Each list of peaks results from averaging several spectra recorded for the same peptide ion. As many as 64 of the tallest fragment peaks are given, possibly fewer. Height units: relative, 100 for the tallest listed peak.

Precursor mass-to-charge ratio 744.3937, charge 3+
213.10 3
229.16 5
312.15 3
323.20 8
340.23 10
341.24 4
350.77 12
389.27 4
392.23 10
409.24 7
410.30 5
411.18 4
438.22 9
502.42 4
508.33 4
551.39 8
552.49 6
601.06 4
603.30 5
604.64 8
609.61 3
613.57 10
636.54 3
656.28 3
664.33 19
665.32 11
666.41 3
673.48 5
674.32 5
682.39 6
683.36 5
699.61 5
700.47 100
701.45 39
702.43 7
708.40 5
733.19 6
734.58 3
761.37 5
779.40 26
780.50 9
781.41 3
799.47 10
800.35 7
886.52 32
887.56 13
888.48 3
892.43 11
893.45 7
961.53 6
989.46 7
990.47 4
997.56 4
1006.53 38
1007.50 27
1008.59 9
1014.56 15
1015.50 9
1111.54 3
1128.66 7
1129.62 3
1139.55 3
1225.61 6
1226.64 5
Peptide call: PPQDLIDLNPNQSVPTLVDR 99%
Modified residues: none | Intensity explained: 72% | Protein: Stringent starvation protein A (sspA, P0ACA3) | Organism: Escherichia coli | Stretches of unproven order: P1-Q3, I6-D7, V18-R20
Identified fragments:
323.20 → b3
350.77 → y6(2+)
389.27 → y3
438.22 → b4
502.42 → y4
551.39 → b5
603.30 → y5
613.57 → y11(2+)
664.33 → b6 or b12-18(2+)
673.48 → b12(2+)
682.39 → y6-18
700.47 → y6
701.45 → y6 M+1
761.37 → b7-18
779.40 → b7
780.50 → b7 M+1
799.47 → y7
886.52 → y8
887.56 → y8 M+1
892.43 → b8
893.45 → b8 M+1
997.56 → y9-17
1006.53 → b9
1007.50 → b9 M+1
1014.56 → y9
1015.50 → y9 M+1
1111.54 → y10-17
1128.66 → y10
1129.62 → y10 M+1
1225.61 → y11
1226.64 → y11 M+1

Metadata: Taxon: Escherichia coli. Fragmentation method: HCD. Expect fragment mass errors of up to 0.5 m/z.